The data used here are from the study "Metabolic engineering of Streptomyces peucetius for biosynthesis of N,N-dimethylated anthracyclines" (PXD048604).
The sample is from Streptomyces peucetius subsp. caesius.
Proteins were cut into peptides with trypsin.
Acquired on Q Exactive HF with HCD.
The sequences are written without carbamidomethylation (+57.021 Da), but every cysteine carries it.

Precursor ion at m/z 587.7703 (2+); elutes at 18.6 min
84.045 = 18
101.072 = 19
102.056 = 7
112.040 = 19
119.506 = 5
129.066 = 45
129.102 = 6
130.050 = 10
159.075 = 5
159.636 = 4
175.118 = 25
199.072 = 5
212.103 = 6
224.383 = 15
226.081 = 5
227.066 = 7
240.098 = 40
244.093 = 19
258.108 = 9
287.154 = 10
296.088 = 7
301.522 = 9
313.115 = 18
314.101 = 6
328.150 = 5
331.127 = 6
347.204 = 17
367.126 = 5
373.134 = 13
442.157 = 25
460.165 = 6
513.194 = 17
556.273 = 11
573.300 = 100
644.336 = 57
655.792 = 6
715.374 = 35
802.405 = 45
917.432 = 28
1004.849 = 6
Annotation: y1 +R 175.12, y3 +TA 347.20, y5 +PE 573.30, y5^2 287.15, y6 +A 644.34, y7 +A 715.37, y8 +S 802.41, y9 +D 917.43, b1 +[Acetyl]-S 130.05, b2 +Q 258.11, b3 +D 373.13, b4 +S 460.17, y5-NH3 556.27, b2-H2O 240.10, b4-H2O 442.16, b5-H2O 513.19, a1 102.06, int. SA 159.08, int. QD 244.09, int. QDS-H2O 313.12, int. PET 328.15, int. QDS 331.13, Imm-E-H2O 84.05, Imm-Q 101.07
Call: [Acetyl]-SQDSAAPETAR - 0.99
Mods: acetylation on the N-terminus
Intensity explained: 78%
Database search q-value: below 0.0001
Order not shown by the fragments: P7-E8, T9-A10